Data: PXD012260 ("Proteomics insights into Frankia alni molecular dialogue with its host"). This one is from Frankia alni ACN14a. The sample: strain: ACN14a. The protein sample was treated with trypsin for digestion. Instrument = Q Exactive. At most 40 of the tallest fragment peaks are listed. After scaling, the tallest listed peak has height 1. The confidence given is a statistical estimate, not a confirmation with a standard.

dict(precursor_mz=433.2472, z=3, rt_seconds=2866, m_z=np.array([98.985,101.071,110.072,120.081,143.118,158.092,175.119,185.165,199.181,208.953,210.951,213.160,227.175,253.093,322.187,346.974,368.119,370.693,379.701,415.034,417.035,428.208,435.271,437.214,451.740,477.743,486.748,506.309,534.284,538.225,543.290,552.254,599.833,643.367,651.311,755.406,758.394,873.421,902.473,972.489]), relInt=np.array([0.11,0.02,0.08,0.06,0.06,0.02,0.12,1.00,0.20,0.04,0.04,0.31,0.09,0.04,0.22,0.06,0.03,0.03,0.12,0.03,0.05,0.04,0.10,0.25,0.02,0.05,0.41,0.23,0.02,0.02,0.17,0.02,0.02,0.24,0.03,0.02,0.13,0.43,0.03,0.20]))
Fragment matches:
y1	175.119
y2	322.187
y3	435.271
y4	506.309
y5	643.367
y6	758.394
y6^2	379.701
y7	873.421
y7^2	437.214
y8	972.489
y8^2	486.748
y9^2	543.290
y10^2	599.833
b2	213.160
y1-17	158.092
y6-18^2	370.693
y7-18^2	428.208
y8-18^2	477.743
y9-18^2	534.284
a2	185.165
int LI-28	199.181
int LI	227.175
int DH	253.093
int DDH	368.119
imm(H)	110.072
imm(F)	120.081
Peptide candidates:
- VLIVDDHALFR - secure
Formula: C60H96N16O16 | Theoretical neutral mass: 1296.7190 Da | Error: +0.6 ppm | Intensity explained: 89% | Source protein: Uncharacterized protein (FRAAL1304, Q0RR57) | Location: 23-33 | Protein's organism: Frankia alni | Observed mass: 1296.720 Da